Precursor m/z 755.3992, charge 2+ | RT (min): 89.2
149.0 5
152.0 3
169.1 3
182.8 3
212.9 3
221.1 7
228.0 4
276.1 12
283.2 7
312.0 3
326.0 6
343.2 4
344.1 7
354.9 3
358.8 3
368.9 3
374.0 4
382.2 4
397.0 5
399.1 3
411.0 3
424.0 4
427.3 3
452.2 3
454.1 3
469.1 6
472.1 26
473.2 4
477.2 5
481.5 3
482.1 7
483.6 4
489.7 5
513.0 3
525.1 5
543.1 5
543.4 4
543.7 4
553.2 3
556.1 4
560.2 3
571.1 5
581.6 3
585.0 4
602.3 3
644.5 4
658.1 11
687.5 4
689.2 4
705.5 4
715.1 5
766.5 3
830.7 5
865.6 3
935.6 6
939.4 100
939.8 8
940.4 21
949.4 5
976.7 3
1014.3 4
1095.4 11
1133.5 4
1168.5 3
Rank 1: EVDAGVPAIVAPDTR 90%
Formula: C65H108N18O23
Calculated monoisotopic mass: 1508.7835 Da
Precursor mass error: +0.2 ppm
Matched intensity: 46%
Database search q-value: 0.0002
Taxon: Cupriavidus necator
Neutral mass: 1508.784 Da
Labelled peaks:
m/z 276.1: y2
m/z 326.0: b3-H2O
m/z 344.1: b3
m/z 374.0: y3-NH3
m/z 397.0: b4-H2O
m/z 454.1: b5-H2O
m/z 472.1: b5
m/z 473.2: b5 isotope
m/z 553.2: b6-H2O
m/z 571.1: b6
m/z 658.1: y6
m/z 939.4: y9
m/z 1095.4: y11

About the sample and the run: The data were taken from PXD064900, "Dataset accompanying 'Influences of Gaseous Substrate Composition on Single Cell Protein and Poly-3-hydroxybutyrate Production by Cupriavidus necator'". The sample was prepared from Cupriavidus necator H16. Cell lysis and trypsin digestion by pressure cycling; nanoLC 240 min on Ultimate 3000 with Orbitrap Fusion Lumos, data-dependent OT-IT acquisition; label-free quantification in Proteome Discoverer. Conditions of this sample: strain: H16 (ATCC 17699); material: cell pellet; medium: defined minimal medium DSM 55 modified. The digest was prepared with trypsin. Acquired on Orbitrap Fusion Lumos. Fragment masses are of low resolution, good to about 0.5 m/z.